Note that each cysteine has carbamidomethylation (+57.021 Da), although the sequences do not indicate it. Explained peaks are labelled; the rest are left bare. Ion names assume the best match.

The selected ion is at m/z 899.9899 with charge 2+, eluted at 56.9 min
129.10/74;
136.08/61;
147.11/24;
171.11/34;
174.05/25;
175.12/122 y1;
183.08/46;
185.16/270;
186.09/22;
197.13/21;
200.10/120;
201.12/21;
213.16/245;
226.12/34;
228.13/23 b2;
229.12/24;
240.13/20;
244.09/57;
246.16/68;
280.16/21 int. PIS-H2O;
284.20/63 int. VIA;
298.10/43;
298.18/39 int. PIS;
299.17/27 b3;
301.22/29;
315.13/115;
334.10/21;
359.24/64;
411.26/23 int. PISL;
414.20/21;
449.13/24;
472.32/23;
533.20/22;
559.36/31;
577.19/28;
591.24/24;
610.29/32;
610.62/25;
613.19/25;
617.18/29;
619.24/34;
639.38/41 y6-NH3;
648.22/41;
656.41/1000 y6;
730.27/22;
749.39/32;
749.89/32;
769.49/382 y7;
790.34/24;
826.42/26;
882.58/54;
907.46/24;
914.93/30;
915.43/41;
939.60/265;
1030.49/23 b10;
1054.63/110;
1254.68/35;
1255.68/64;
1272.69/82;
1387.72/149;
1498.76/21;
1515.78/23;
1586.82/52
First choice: LNAVAEEM[Oxidation]GVIAPISLR, 0.65; or LNAVEAEM[Oxidation]GVIAPISLR, 0.20; or LNAVAEEM[Oxidation]GVIPAISLR, 0.05

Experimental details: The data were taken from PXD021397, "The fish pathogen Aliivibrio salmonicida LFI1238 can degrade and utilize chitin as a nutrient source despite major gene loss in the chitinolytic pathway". Taxon: Aliivibrio salmonicida LFI1238. Cleaved with trypsin. Instrument and fragmentation method: Q Exactive, HCD.